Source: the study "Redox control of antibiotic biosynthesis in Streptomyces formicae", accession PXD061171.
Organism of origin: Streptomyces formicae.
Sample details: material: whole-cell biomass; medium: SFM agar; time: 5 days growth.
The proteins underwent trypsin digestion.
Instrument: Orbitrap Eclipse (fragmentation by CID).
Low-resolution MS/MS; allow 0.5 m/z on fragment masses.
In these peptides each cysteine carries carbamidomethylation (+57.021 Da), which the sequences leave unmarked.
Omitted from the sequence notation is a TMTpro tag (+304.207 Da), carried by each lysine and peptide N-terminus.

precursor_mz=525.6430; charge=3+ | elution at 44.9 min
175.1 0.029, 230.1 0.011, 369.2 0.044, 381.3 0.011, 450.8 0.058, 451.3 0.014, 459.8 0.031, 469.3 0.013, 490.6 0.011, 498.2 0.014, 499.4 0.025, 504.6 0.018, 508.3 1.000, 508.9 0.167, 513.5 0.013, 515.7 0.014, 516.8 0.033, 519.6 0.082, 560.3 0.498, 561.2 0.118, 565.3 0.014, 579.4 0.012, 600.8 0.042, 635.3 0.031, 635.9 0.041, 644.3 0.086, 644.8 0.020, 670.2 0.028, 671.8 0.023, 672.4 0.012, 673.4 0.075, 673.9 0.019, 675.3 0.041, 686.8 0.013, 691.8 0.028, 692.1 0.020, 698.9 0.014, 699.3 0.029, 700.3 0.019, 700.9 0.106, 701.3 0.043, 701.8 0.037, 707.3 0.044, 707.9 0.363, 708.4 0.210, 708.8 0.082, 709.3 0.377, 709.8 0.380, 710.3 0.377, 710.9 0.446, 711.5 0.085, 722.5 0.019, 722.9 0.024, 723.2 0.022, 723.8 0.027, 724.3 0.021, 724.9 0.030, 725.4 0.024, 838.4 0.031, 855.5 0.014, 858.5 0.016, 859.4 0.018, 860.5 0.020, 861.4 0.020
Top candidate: KYDGGASIR
ID confidence: 99%
Monoisotopic mass: 1573.9073 Da; Error: -0.1 ppm; Explained intensity: 45%; Bonds covered: 6 of 8; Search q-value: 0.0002; Measured neutral mass: 1573.907 Da
Ion assignments: 508.3 b3²⁺, 560.3 y6, 709.3 a1, 561.2 y6 iso1, 700.9 b8²⁺, 644.3 b7²⁺, 519.6 prec-H2O³⁺, 450.8 b2²⁺, 369.2 b1²⁺, 600.8 b6²⁺, 675.3 y7, 838.4 y8, 175.1 y1